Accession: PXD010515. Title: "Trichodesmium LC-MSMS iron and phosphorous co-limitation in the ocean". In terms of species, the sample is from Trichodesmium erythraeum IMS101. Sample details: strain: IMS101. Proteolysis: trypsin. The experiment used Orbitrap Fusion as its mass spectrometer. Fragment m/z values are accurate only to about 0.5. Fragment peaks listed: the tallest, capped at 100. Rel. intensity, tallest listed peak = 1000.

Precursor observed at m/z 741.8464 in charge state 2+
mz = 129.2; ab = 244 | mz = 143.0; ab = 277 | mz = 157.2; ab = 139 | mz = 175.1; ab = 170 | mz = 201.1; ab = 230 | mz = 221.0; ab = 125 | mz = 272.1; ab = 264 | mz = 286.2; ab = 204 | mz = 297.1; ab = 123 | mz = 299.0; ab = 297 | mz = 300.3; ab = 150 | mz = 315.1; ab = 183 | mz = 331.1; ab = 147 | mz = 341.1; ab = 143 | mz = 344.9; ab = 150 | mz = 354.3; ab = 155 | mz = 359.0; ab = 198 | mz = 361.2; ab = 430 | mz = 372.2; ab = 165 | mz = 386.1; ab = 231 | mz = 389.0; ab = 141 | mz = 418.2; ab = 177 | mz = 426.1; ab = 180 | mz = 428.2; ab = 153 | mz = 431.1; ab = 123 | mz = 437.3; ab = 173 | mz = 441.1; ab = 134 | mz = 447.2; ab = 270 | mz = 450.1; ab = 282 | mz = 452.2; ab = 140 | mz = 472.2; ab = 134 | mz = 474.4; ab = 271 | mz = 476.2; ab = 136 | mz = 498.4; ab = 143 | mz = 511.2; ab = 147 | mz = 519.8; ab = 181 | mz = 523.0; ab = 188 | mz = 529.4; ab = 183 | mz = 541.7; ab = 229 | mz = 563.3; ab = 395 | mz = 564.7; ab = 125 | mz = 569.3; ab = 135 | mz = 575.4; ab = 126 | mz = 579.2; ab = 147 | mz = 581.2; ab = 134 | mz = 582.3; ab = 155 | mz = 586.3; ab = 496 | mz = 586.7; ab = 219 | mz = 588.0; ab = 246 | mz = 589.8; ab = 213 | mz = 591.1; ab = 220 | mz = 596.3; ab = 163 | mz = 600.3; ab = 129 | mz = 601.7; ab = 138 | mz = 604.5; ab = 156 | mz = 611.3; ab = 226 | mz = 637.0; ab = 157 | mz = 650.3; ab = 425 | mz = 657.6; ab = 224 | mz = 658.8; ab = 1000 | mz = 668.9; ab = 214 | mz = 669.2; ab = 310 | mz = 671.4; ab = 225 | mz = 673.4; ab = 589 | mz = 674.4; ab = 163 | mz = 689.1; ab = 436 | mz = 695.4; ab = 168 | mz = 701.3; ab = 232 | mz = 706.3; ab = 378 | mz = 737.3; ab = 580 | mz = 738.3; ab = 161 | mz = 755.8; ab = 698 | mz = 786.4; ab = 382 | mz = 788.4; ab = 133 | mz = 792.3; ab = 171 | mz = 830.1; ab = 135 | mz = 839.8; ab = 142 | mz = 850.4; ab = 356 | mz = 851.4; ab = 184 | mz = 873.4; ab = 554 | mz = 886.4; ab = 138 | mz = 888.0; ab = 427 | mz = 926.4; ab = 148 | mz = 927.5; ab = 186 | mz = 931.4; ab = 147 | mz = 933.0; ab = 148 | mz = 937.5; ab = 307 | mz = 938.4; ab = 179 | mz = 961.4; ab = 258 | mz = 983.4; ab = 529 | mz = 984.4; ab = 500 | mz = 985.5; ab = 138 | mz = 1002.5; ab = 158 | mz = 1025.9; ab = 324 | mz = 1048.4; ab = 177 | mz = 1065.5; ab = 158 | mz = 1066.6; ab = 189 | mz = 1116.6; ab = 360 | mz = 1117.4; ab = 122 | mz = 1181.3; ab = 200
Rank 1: SSQDQSLSSLM[Oxidation]QR (prob. 0.99)
Molecular formula: C57H99N19O25S
Theoretical neutral mass: 1481.6780 Da
Error: +0.2 ppm
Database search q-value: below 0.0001
Protein match: Histidinol-phosphate aminotransferase (hisC, Q10VS0)
Residues: 328-340
Taxon: Trichodesmium erythraeum
Observed mass: 1481.678 Da
Order taken from the database: S1-D4, M11-R13
Matched peaks:
- y6, 737.3
- y5, 650.3
- y4, 563.3
- y7, 850.4
- y8, 937.5
- y3, 450.1
- y7 13C, 851.4
- y8 13C, 938.4
- b4, 418.2
- y1 or b2, 175.1
- y6 13C, 738.3
- y9, 1065.5